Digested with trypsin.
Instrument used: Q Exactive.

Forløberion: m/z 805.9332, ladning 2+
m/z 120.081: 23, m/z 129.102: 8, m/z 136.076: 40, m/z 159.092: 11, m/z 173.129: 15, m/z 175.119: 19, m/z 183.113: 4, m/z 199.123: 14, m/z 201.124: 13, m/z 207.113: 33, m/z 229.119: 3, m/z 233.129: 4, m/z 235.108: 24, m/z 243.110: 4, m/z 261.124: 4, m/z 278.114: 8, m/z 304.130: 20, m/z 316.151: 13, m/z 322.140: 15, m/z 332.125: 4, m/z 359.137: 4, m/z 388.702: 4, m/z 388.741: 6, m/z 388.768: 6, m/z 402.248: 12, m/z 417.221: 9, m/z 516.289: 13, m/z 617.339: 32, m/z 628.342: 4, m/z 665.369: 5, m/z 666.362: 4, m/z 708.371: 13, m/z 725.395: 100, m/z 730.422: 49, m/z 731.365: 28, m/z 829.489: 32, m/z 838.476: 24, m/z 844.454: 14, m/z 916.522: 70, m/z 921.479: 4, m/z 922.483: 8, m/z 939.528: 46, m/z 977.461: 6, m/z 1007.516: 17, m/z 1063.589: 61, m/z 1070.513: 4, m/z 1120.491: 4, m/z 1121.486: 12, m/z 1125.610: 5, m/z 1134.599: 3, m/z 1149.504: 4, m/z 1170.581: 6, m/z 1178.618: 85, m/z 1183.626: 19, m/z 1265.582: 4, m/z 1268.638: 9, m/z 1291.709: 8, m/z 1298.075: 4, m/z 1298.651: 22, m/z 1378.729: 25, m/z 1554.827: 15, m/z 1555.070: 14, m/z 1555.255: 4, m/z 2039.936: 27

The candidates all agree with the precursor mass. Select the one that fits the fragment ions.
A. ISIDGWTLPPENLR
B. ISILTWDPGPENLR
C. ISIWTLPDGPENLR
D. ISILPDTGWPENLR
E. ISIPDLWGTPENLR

Choose A, ISIDGWTLPPENLR.

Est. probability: 0.99
Fragment annotation: 175.119 = y1 | 402.248 = y3 | 628.342 = y5 | 725.395 = y6 | 838.476 = y7 | 939.528 = y8 | 1125.610 = y9 | 201.124 = b2 | 708.371 = y6-NH3 | 183.113 = b2-H2O | 173.129 = a2 | 316.151 = int. SID | 359.137 = int. DGW | 159.092 = immonium W
Probably co-isolated: SFSIDFSVLTVQNR (2+), giving 235.108 = b2 | 322.140 = b3 | 417.221 = y3 | 516.289 = y4 | 617.339 = y5 | 730.422 = y6 | 829.489 = y7 | 916.522 = y8 | 1063.589 = y9 | 1178.618 = y10 | 1291.709 = y11 | 1378.729 = y12